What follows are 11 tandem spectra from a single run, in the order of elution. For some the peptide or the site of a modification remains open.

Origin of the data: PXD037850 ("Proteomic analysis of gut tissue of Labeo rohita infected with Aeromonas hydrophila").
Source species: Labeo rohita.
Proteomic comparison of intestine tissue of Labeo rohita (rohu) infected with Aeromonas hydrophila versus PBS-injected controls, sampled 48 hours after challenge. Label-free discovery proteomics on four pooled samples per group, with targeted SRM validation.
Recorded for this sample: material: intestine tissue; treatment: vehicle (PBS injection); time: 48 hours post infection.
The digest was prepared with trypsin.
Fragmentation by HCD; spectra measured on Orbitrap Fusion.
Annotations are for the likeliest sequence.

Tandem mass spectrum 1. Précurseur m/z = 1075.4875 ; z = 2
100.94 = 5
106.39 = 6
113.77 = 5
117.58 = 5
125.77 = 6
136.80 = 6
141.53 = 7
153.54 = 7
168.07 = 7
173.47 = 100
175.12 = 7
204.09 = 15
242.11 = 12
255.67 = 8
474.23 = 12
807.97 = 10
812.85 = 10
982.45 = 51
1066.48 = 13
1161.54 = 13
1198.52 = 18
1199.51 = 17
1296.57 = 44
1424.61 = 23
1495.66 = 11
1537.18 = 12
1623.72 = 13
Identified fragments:
y1 +R 175.12
y4 +P(+15.99)GE 474.23
y13 1296.57
y15 +GA 1424.61
y16 +A 1495.66
y18 +GA 1623.72
y22^2+ 982.45
b14 1161.54
parent-H2O^2+ 1066.48
P(+15.99)GA internal 242.11
Top hit: GEP(+15.99)GAVGAAGAP(+15.99)GHQGAAGMP(+15.99)GER
Certainty: 25%
Alternatives: GEP(+15.99)GAVGAAGAPGHQGAAGM(+15.99)P(+15.99)GER (confidence 15%); other (confidence 60%)
Localization is not certain.
Measured neutral mass: 2148.960 Da

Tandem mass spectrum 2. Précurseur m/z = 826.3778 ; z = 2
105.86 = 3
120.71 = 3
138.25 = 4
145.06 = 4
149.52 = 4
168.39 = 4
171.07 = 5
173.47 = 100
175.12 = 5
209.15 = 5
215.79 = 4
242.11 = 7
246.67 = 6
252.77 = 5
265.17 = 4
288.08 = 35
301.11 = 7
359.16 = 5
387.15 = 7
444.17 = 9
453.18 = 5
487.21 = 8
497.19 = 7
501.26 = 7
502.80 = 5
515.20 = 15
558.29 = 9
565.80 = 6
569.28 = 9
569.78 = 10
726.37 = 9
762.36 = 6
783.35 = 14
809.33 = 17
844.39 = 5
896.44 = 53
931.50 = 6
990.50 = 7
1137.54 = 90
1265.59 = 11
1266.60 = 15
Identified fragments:
y5 501.26
y6 +G 558.29
y8 +PA 726.37
y10 +P(+15.99)G 896.44
y13 +P(+15.99)GA 1137.54
y13^2+ 569.28
b3 +DGD 288.08
b4 +V 387.15
b5 +G 444.17
b6 +A 515.20
b6-H2O 497.19
a2 145.06
a4 359.16
a6 487.21
P(+15.99)G internal 171.07
GAP(+15.99) internal 242.11
y13^2+ isotope 569.78
Top hit: DGDVGAP(+15.99)GAP(+15.99)GPAGPAGEK
Certainty: 40%
Alternatives: other (confidence 60%)
Measured neutral mass: 1650.741 Da

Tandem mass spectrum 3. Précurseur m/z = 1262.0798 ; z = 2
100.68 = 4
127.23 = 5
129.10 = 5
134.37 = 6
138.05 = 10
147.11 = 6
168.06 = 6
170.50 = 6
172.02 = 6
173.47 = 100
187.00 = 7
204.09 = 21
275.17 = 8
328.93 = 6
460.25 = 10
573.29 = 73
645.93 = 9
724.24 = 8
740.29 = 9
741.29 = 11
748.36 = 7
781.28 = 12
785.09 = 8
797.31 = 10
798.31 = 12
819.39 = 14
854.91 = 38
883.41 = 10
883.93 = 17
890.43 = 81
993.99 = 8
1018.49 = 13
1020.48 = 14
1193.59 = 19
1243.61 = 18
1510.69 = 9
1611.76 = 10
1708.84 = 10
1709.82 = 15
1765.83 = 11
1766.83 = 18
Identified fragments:
y1 +K 147.11
y3 +GA 275.17
y6 +GGA 460.25
y7 +P(+15.99) 573.29
y10 +P(+15.99)GF 890.43
y12 +GA 1018.49
y15 +GPA 1243.61
y19 1611.76
y20 +P 1708.84
y20^2+ 854.91
y21 +G 1765.83
y21^2+ 883.41
y1-H2O 129.10
b9-H2O 740.29
b9-NH3 741.29
b10-H2O 797.31
b10-NH3 798.31
y21 isotope 1766.83
Top hit: GNDGNTGAAGPP(+15.99)GPTGPAGAP(+15.99)GFP(+15.99)GGAGAK
Certainty: 35%
Alternatives: other (confidence 65%)
Measured neutral mass: 2522.145 Da

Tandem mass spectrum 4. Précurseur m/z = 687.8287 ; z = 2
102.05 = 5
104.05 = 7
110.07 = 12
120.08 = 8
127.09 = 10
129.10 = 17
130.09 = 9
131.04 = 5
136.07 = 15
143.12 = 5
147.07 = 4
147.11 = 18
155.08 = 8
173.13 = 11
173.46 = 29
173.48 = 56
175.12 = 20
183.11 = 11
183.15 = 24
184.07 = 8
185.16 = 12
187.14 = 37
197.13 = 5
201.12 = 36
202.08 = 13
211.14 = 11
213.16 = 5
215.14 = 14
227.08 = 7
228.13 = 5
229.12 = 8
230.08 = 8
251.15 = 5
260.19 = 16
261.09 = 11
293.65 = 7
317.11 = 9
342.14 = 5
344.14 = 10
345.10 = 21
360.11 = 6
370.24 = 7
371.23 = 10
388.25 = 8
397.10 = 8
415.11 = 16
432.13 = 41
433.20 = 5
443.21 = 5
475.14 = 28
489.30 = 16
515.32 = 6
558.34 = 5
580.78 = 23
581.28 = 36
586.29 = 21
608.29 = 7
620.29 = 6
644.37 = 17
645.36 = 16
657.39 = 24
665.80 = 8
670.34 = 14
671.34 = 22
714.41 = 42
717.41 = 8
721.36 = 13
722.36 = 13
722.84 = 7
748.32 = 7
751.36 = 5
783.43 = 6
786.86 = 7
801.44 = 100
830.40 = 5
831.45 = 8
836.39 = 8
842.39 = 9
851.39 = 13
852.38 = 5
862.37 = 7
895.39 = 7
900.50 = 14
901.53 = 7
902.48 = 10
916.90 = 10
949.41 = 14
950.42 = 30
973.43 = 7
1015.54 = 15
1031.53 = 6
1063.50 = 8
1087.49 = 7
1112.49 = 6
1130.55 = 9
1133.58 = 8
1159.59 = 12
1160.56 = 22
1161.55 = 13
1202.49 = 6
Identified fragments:
y1 +K 147.11
y2 +L 260.19
y3 +Q 388.25
y4 +T 489.30
y6 +PA 657.39
y7 +G 714.41
y8 +S 801.44
y9 +V 900.50
y10 +D 1015.54
y11 +D 1130.55
b1 +(+43.01)-S 131.04
b3 +ND 360.11
b4 +D 475.14
y1-H2O 129.10
y1-NH3 130.09
y3-H2O 370.24
y3-NH3 371.23
y8-H2O 783.43
b2-H2O 227.08
NDD internal 345.10
Top hit: (+43.01)-SNDDVSGPATQLK
Certainty: 85%
Alternatives: other (confidence 15%)
Measured neutral mass: 1373.643 Da; Residues whose order the peaks leave open: P8-A9

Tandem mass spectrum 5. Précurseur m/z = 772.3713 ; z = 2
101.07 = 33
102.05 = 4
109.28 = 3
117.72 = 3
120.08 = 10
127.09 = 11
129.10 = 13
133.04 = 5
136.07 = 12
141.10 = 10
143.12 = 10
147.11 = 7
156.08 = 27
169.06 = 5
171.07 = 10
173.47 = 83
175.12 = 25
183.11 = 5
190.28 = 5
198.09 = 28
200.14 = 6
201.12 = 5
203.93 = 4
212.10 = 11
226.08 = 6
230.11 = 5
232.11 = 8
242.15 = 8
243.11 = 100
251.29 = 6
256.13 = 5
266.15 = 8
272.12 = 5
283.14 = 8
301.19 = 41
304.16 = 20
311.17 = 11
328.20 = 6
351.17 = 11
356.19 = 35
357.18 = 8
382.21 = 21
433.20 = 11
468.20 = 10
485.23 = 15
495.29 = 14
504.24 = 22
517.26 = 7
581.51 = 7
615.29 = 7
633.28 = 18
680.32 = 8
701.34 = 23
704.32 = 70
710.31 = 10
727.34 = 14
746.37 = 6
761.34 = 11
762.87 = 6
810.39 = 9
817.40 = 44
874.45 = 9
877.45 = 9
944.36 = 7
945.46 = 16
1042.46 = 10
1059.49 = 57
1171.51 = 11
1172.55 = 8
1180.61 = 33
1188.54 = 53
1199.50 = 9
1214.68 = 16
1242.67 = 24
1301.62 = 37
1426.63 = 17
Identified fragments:
y1 +R 175.12
y2 +E 304.16
y3 +E 433.20
y4 +A 504.24
y5 +E 633.28
y6 +A 704.32
y7 +I 817.40
y8 +Q 945.46
y9 +N 1059.49
y10 +E 1188.54
y11 +L 1301.62
b2 +(+57.02)-AN 243.11
b3 +L 356.19
b4 +E 485.23
b6 +NQ 727.34
y10-NH3 1171.51
b2-NH3 226.08
b4-NH3 468.20
a1 101.07
a3 328.20
QI internal 242.15
AEA internal 272.12
NLE internal 357.18
immonium E 102.05
Top hit: (+57.02)-ANLENQIAEAEER
Certainty: 70%
Alternatives: other (confidence 30%)
Measured neutral mass: 1542.728 Da

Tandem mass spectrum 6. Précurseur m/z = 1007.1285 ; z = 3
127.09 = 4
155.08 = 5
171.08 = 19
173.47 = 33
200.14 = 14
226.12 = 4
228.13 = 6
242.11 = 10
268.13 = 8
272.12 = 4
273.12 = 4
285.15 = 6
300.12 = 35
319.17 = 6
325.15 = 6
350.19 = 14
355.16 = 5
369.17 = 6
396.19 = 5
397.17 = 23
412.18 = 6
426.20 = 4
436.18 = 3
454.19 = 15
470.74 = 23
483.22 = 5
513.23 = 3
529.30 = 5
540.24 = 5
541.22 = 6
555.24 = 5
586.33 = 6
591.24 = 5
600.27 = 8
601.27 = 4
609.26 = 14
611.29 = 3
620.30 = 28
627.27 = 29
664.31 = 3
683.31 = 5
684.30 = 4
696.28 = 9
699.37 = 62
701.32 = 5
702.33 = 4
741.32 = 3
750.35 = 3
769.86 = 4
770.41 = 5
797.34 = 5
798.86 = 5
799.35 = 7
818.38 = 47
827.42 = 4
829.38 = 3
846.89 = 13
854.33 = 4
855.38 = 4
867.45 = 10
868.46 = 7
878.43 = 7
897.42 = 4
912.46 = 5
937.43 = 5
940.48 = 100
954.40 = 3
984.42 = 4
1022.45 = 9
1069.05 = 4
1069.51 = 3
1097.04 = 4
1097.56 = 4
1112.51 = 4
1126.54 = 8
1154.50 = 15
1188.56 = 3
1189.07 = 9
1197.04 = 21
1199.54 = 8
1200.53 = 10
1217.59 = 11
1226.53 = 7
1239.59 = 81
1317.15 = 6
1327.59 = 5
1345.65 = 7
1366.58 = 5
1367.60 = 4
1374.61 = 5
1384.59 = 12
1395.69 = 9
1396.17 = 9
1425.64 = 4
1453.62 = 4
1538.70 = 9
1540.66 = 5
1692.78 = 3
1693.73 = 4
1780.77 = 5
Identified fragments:
y3 +GSR 319.17
y5 +PL 529.30
y6 +G 586.33
y7 +P(+15.99) 699.37
y7^2+ 350.19
y8 +A 770.41
y9 +G 827.42
y10 +P(+15.99) 940.48
y10^2+ 470.74
y11 +E 1069.51
y12 +G 1126.54
y13 +P(+15.99) 1239.59
y13^2+ 620.30
y15 +GE 1425.64
y16 +P(+15.99) 1538.70
y16^2+ 769.86
y17^2+ +P 818.38
y18 +G 1692.78
y18^2+ 846.89
y19^2+ +T 897.42
y25^2+ 1197.04
b4 273.12
b6 +PP(+15.99) 483.22
b7 +G 540.24
b8 +S 627.27
b10 +P(+15.99)G 797.34
b12 +PQ 1022.45
b14 +GF 1226.53
b15 +T 1327.59
b16 +G 1384.59
b20 1780.77
y6-NH3^2+ 285.15
y13-H2O^2+ 611.29
b8-H2O 609.26
b16-H2O 1366.58
b16-NH3 1367.60
GP-CO internal 127.09
GP internal 155.08
P(+15.99)G internal 171.08
PQ internal 226.12
P(+15.99)GA internal 242.11
GPP(+15.99) internal 268.13
P(+15.99)GE internal 300.12
GPP(+15.99)G internal 325.15
PP(+15.99)GS internal 355.16
TGPP(+15.99) internal 369.17
P(+15.99)GPQ internal 396.19
PP(+15.99)GE internal 397.17
P(+15.99)GAP(+15.99)G internal 412.18
P(+15.99)GEP(+15.99)GA internal 541.22
P(+15.99)GPQGF internal 600.27
Top hit: GSAGPP(+15.99)GSP(+15.99)GPQGFTGPP(+15.99)GEP(+15.99)GEP(+15.99)GAP(+15.99)GPLGSR
Certainty: 70%
Alternatives: other (confidence 30%)
Measured neutral mass: 3018.364 Da

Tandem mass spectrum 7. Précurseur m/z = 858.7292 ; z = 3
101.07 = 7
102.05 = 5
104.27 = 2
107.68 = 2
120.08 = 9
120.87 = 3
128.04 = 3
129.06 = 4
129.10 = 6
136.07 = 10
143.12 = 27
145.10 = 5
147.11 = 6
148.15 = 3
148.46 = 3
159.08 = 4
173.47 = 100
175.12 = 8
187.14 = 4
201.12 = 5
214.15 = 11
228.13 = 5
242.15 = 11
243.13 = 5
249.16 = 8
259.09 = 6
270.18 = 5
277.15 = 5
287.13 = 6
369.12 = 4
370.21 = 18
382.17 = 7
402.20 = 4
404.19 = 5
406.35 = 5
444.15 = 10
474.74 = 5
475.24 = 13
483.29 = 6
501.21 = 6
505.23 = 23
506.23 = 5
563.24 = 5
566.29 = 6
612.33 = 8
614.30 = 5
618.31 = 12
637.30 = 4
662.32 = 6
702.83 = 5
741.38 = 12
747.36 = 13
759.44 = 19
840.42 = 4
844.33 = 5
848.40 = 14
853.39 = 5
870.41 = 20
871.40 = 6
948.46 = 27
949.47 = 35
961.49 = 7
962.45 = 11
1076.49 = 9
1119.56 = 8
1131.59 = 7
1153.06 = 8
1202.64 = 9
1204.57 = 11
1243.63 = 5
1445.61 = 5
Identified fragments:
y1 +R 175.12
y3 +ND 404.19
y4 +T 505.23
y5 +L 618.31
y6 +E 747.36
y7 +T 848.40
y8 +N 962.45
y9 +N 1076.49
b2 +(+57.02)-IA 242.15
b3 +Q 370.21
b4 +L 483.29
b5 +E 612.33
b6 +E 741.38
b7 +E 870.41
y12-NH3 1445.61
b7-NH3 853.39
a1 143.12
a2 214.15
LEEE internal 501.21
immonium Q 101.07
immonium E 102.05
Top hit: (+57.02)-IAQLEEELEEEQNNTELTNDR
Certainty: 70%
Alternatives: other (confidence 30%)
Measured neutral mass: 2573.166 Da

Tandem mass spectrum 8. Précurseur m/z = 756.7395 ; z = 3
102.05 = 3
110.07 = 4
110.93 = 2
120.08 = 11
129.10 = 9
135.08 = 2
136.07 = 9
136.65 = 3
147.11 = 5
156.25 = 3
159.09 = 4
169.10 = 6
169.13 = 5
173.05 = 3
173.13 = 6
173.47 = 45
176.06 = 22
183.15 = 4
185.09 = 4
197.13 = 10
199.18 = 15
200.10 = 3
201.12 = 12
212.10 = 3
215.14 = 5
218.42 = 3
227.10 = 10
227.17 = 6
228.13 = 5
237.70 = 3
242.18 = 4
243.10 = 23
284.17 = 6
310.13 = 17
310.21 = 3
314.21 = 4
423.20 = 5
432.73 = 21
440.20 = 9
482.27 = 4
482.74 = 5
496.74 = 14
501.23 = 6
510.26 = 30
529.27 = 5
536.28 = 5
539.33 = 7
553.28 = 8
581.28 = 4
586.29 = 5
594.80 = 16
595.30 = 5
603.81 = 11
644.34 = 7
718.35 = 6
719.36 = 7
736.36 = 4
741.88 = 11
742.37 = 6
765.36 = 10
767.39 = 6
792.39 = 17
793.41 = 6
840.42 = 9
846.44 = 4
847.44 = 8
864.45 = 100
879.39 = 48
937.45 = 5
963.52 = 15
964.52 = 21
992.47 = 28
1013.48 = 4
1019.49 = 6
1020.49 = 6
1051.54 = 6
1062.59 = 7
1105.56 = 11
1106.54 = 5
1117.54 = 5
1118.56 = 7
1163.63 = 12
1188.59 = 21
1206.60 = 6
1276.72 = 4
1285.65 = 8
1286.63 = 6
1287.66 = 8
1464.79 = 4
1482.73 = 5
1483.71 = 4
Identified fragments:
y1 +K 147.11
y2 +H 284.17
y4 +PE 510.26
y7 +SGL 767.39
y8 +P 864.45
y8^2+ 432.73
y9 +V 963.52
y10 +V 1062.59
y11 +T 1163.63
y12 +L 1276.72
b1 +(+43.01)-E 173.05
b3 +LH 423.20
b3^2+ 212.10
b4 +L 536.28
b7 +DNN 879.39
b7^2+ 440.20
b8 +I 992.47
b8^2+ 496.74
b9 +L 1105.56
b9^2+ 553.28
b10 +T 1206.60
b10^2+ 603.81
y1-H2O 129.10
y8-H2O 846.44
b10-H2O 1188.59
b10-H2O^2+ 594.80
b10-NH3^2+ 595.30
b11-H2O 1287.66
b11-H2O^2+ 644.34
VP-CO internal 169.13
TV-CO internal 173.13
PS internal 185.09
VP internal 197.13
IL-CO internal 199.18
TV internal 201.12
LT internal 215.14
PE internal 227.10
IL internal 227.17
NI internal 228.13
immonium E 102.05
immonium H 110.07
Top hit: (+43.01)-ELHLDNNILTVVPSGLPEHK
Certainty: 80%
Alternatives: other (confidence 20%)
Measured neutral mass: 2267.197 Da

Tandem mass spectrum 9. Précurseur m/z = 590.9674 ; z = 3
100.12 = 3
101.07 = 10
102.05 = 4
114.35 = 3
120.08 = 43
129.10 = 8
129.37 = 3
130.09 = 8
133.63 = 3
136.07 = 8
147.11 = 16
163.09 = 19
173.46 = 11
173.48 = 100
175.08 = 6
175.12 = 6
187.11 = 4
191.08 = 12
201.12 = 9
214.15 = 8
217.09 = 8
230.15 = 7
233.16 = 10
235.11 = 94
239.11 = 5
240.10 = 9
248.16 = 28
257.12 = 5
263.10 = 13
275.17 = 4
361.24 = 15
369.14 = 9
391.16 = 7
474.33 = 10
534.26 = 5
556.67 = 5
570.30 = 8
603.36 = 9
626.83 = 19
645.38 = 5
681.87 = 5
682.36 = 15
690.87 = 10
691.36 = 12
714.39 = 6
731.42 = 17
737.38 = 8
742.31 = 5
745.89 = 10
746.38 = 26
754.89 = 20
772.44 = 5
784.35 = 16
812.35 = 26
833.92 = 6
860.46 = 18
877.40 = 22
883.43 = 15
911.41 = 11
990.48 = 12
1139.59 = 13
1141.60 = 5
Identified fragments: no ion series assigned
Top hit: not identified
Measured neutral mass: 1769.880 Da

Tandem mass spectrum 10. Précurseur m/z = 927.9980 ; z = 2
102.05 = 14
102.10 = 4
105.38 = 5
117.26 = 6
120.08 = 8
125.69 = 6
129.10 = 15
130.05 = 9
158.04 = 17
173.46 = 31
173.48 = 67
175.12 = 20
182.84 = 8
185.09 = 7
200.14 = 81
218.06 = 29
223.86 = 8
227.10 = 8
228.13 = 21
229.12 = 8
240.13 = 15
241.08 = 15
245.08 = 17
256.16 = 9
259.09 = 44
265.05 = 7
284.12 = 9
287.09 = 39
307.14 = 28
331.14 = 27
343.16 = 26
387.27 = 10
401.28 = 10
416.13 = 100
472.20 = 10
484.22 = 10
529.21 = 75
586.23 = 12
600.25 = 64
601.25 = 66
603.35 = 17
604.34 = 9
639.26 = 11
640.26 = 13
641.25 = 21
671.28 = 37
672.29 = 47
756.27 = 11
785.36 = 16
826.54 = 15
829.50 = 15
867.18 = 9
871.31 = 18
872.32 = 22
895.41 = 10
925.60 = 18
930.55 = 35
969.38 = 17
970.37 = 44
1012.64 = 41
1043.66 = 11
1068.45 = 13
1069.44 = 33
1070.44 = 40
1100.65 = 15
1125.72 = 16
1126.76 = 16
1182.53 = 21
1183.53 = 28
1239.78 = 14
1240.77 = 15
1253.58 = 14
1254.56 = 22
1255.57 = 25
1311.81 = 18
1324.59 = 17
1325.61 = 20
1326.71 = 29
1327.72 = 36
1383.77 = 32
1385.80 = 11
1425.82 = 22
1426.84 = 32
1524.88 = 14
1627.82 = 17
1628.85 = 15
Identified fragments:
y1 +R 175.12
y3 +II 401.28
y5 +SD 603.35
y7 +LI 829.50
y8 +T 930.55
y10 +GL 1100.65
y13 +GPE 1383.77
y15 +DE 1627.82
b2 +(+57.02)-GI 228.13
b3 +D 343.16
b4 +E 472.20
b5 +G 529.21
a2 200.14
immonium E 102.05
Top hit: (+57.02)-GIDEGPEGLTLISDIIR
Certainty: 75%
Alternatives: other (confidence 25%)
Measured neutral mass: 1853.981 Da

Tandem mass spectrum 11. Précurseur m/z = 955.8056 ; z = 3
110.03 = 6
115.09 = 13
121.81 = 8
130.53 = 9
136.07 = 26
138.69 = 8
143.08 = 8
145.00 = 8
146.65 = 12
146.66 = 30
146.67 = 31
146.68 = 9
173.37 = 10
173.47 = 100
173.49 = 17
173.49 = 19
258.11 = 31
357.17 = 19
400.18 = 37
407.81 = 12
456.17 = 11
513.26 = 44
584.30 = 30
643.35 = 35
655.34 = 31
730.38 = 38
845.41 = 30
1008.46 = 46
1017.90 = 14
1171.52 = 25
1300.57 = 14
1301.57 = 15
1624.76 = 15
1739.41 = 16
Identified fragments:
y6 643.35
y7 +S 730.38
y8 +D 845.41
y9 +Y 1008.46
y10 +Y 1171.52
y11 +E 1300.57
b1 +(+43.01)-V 143.08
b3 +EQ 400.18
b4 +I 513.26
b5 +A 584.30
b6 +A 655.34
y7-NH3^2+ 357.17
a1 115.09
EQ internal 258.11
immonium Y 136.07
y11 isotope 1301.57
Top hit: (+43.01)-VEQIAAIAQELNELEYYDSPSVNAR
Certainty: 40%
Alternatives: other (confidence 60%)
Measured neutral mass: 2864.395 Da